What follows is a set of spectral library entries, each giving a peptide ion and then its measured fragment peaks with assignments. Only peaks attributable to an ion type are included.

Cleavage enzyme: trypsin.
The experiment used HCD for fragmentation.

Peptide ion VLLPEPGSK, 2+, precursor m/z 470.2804
102.055:4 (E immonium)
129.102:28 (y1-H2O)
130.087:10 (y1-NH3)
147.113:12 (y1)
185.165:79 (a2)
199.108:4 (int. PE-CO)
213.160:78 (b2)
227.103:4 (int. PE)
234.147:5 (y2)
242.115:3 (int. PGS)
291.167:3 (y3)
307.661:16 (y6(2+))
364.204:5 (y7(2+))
370.210:5 (y4-H2O)
388.220:100 (y4)
499.253:6 (y5-H2O)
517.265:5 (y5)
614.314:69 (y6)
727.399:31 (y7)
840.481:5 (y8)
Confidence: 0.99

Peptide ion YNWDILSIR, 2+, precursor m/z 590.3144
136.076:100 (Y immonium)
159.092:21 (W immonium)
175.120:15 (y1)
201.124:4 (int. LS)
250.119:10 (a2)
261.088:16 (b2-NH3)
278.114:28 (b2)
375.235:16 (y3)
443.249:9 (y7-NH3(2+))
488.320:32 (y4)
562.194:8 (b4-NH3)
601.404:46 (y5)
716.433:40 (y6)
902.510:56 (y7)
1016.562:14 (y8)
Confidence: 0.99